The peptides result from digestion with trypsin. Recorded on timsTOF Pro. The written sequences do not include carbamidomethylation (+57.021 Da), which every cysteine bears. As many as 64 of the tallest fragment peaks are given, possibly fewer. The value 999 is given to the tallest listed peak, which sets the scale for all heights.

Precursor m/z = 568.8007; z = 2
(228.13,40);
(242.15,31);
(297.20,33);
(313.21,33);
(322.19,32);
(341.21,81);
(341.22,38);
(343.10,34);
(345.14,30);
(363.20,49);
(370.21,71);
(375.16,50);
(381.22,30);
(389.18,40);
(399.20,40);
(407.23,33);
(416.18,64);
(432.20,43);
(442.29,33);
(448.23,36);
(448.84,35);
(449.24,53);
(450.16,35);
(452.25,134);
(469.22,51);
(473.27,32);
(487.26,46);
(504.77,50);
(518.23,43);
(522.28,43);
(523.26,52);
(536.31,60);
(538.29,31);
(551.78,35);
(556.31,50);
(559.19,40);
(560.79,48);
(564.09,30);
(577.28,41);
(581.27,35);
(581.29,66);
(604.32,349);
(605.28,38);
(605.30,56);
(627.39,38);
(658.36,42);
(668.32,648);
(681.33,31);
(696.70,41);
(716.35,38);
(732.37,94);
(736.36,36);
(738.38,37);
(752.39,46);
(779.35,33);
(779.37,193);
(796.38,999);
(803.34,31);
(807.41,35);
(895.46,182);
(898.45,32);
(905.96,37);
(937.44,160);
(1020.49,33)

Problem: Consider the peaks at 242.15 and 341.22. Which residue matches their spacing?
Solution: The step is 99.07; valine (V) has residue mass 99.07 and matches it.

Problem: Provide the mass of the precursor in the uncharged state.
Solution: 1135.587 Da, where the mass equals 2 times (m/z − 1.00728).

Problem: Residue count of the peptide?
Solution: The peptide has 11 residues.

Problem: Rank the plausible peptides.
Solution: {"AGLVQSEASFK": 0.99}

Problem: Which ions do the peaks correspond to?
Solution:
m/z 242.15: b3
m/z 341.22: b4
m/z 345.14: internal QSE
m/z 363.20: y3-18
m/z 381.22: y3
m/z 416.18: internal QSEA
m/z 448.23: y8^2
m/z 452.25: y4
m/z 504.77: y9^2
m/z 538.29: b6-18
m/z 556.31: b6
m/z 581.29: y5
m/z 668.32: y6
m/z 738.38: b8-18
m/z 779.35: y7-17
m/z 796.38: y7
m/z 895.46: y8